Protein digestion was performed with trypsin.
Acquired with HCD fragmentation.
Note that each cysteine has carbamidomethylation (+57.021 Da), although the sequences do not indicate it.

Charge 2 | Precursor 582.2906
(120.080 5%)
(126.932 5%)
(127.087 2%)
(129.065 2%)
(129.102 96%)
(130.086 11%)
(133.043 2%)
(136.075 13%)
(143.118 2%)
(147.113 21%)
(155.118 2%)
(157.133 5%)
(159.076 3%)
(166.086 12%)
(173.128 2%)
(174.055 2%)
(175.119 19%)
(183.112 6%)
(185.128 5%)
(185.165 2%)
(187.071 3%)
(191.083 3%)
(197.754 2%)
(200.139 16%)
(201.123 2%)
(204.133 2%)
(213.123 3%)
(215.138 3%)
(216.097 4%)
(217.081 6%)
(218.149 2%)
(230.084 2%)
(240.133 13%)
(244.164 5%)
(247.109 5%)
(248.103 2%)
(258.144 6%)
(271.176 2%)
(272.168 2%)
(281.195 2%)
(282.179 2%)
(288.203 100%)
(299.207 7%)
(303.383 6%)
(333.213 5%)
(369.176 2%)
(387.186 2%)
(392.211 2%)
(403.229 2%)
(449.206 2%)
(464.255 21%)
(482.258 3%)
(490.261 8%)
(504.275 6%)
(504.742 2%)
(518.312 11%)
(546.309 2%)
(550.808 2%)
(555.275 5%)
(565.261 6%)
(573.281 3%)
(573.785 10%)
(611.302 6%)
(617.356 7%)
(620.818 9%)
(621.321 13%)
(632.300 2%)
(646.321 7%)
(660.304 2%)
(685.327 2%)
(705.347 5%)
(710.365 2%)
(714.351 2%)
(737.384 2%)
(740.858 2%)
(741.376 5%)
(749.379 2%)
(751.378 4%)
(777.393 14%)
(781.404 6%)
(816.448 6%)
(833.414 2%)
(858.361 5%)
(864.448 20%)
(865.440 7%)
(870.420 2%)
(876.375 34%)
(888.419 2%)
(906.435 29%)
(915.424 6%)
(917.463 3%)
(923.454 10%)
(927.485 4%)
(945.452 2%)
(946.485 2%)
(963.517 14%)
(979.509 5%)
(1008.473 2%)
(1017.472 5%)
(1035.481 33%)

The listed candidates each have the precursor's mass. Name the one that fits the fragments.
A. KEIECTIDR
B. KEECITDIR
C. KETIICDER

The answer is KEECITDIR, option B.

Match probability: 99%
Assignments: C(cam) immonium at 133.04 | y1 at 175.12 | b2-H2O at 240.13 | b2 at 258.14 | y2-NH3 at 271.18 | y2 at 288.20 | b3-H2O at 369.18 | b3 at 387.19 | y3 at 403.23 | y4 at 504.28 | parent-H2O++ at 573.28 | y5 at 617.36 | b5 at 660.30 | y6 at 777.39 | b7-H2O at 858.36 | b7 at 876.38 | y7-H2O at 888.42 | y7 at 906.44 | y8-H2O at 1017.47 | y8 at 1035.48